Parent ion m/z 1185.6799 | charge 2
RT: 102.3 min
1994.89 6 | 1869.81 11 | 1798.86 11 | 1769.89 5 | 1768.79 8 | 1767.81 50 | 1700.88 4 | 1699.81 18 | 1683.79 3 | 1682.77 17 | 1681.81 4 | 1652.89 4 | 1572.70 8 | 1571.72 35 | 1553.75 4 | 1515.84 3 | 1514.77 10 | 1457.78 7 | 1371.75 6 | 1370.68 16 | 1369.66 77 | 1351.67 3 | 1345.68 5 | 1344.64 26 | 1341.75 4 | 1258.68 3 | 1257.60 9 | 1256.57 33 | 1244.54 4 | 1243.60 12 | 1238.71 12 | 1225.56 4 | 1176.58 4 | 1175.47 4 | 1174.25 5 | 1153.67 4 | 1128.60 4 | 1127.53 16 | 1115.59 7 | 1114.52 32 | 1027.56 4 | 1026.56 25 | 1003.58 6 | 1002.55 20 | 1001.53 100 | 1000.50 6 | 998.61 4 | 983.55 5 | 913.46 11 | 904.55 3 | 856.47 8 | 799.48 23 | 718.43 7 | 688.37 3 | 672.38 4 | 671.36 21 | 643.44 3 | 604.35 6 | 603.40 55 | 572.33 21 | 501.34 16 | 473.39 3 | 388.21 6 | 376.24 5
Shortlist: {"(tmt)-SAIAVQGGLTELPWDGGLK(tmt)": 0.99}
Elemental formula: C102[13C]8H178N24[15N]2O31
Precursor error: +3.9 ppm
Protein match: Glycerol-3-phosphate acyltransferase 3 (Gpat3, Q8C0N2)
Residues: 389-407
Organism: Mus musculus
Precursor neutral mass: 2369.345 Da
What each peak is: y7+ 1001.53; b12+ 1369.66; y4+ 603.40; b15+ 1767.81; y13+ 1571.72; b11+ 1256.57; y8+ 1114.52; y10+ 1344.64; b9+ 1026.56; b6+ 799.48; b4+ 572.33; b5+ 671.36; y7+ M+1 1002.55; y14+ 1699.81; y14-NH3+ 1682.77; b12+ M+1 1370.68; b3+ 501.34; b10+ 1127.53; y9+ 1243.60; b11-H2O+ 1238.71; y16+ 1869.81; b8+ 913.46; y15+ 1798.86; y12+ 1514.77; b11+ M+1 1257.60; b15+ M+1 1768.79; b7+ 856.47; y13+ M+1 1572.70; y5+ 718.43; y8+ M+1 1115.59; y11+ 1457.78; b2+ 388.21; y4+ M+1 604.35; b18+ 1994.89; y1+ 376.24; y10+ M+1 1345.68; y14+ M+1 1700.88; y14-H2O+ 1681.81; y9+ M+1 1244.54; p-H2O++ 1176.58; b5+ M+1 672.38; b14+ 1652.89; y13-H2O+ 1553.75; a12+ 1341.75; y9-H2O+ 1225.56; b10+ M+1 1128.60; a9+ 998.61; y14-NH3+ M+1 1683.79; y12+ M+1 1515.84; a5+ 643.44; y6+ 904.55; b12-H2O+ 1351.67

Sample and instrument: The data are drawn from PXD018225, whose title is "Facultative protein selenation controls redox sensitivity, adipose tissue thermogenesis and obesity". The sample is from Mus musculus. Protease used: trypsin. Tandem mass spectra were obtained on LTQ Orbitrap Velos by means of CID fragmentation. Low-resolution MS/MS; allow 0.5 m/z on fragment masses.